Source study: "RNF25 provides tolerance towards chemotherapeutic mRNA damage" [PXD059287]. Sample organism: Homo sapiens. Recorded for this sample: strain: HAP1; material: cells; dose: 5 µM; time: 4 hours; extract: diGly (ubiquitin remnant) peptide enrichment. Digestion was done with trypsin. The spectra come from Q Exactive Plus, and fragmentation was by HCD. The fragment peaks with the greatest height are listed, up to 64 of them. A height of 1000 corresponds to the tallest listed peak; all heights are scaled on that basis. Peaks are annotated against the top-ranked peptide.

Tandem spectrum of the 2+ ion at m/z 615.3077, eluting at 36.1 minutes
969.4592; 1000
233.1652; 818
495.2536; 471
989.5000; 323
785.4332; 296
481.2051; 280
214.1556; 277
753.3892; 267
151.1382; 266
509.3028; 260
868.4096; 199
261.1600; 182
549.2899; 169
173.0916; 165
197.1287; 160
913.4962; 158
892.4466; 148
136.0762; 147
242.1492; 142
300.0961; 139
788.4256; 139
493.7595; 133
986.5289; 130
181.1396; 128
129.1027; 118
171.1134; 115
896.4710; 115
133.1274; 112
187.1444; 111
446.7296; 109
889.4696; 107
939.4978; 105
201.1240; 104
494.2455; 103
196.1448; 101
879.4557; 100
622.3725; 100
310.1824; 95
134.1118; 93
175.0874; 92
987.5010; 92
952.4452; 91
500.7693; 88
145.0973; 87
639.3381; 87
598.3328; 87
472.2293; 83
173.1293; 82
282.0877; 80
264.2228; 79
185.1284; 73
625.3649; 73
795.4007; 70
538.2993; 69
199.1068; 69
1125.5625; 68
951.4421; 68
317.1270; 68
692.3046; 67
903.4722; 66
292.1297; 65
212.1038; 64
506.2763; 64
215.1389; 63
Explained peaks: 181.1396 [y1]; 310.1824 [y2]; 538.2993 [y4]; 639.3381 [y5]; 753.3892 [y6]; 868.4096 [y7]; 969.4592 [y8]; 261.1600 [b2]; 951.4421 [y8-H2O]; 233.1652 [a2]
Match: FITDNTVEER(+6) (0.99)
PTMs: a heavy SILAC label on R10 | Molecular formula: C46[13C]6H82N14O20 | Monoisotopic mass: 1228.6031 Da | Error: -1.8 ppm | Share of listed intensity explained: 29% | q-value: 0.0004 | Protein match: SWI/SNF-related matrix-associated actin-dependent regulator of chromatin subfamily A member 5 (SMARCA5, O60264) | Neutral mass: 1228.601 Da | Residues whose order the peaks leave open: F1-I2, V7-E8